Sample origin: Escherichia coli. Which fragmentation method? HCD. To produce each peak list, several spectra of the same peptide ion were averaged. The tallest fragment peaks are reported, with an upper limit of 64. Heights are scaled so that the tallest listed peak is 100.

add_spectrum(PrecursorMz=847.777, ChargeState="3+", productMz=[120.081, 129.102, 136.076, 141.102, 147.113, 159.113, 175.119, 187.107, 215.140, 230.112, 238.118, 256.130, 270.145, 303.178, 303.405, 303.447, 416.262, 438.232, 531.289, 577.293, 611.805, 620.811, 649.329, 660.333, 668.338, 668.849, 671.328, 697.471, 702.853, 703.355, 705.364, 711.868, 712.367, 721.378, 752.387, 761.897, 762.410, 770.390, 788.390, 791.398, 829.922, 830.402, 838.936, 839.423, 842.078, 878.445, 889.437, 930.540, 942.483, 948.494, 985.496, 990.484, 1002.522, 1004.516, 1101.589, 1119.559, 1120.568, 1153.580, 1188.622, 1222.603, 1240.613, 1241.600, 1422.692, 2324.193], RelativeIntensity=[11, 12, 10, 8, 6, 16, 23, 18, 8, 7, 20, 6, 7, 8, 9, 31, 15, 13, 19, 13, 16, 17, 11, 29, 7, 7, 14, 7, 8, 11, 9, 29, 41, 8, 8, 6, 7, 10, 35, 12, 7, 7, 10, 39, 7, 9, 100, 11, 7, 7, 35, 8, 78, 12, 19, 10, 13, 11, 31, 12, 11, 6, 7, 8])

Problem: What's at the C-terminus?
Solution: That is arginine (R).

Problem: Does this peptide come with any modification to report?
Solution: Negative.

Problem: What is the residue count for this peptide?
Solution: Number of residues: 23.

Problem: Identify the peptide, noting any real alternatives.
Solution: SVEQNLKDAPASISVITQEDLQR, 99%

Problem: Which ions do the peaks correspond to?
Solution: {"175.119": "y1+", "303.178": "y2+", "416.262": "y3+", "531.289": "y4+", "660.333": "y5+", "788.390": "y6+", "889.437": "y7+", "1002.522": "y8+", "1101.589": "y9+", "1188.622": "y10+", "187.107": "b2+", "985.496": "b9+", "1153.580": "b11+", "577.293": "b11++", "1240.613": "b12+", "620.811": "b12++", "1222.603": "b12-H2O+", "611.805": "b12-H2O++", "711.868": "b14-H2O++", "761.897": "b15-NH3++", "159.113": "a2+", "215.140": "int IT", "230.112": "int TQ", "238.118": "int PAS-H2O", "256.130": "int PAS", "712.367": "b14-H2O++ isotope", "762.410": "b15-NH3++ isotope", "1241.600": "b12+ isotope"}

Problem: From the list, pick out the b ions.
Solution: b2, b9, b11 and b12.

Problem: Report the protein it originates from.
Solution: Colicin I receptor (cirA, P17315), residues 39 to 61.

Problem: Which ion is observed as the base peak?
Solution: The peak at m/z 889.437 is y7+: the last 7 residues (TQEDLQR), charge 1+.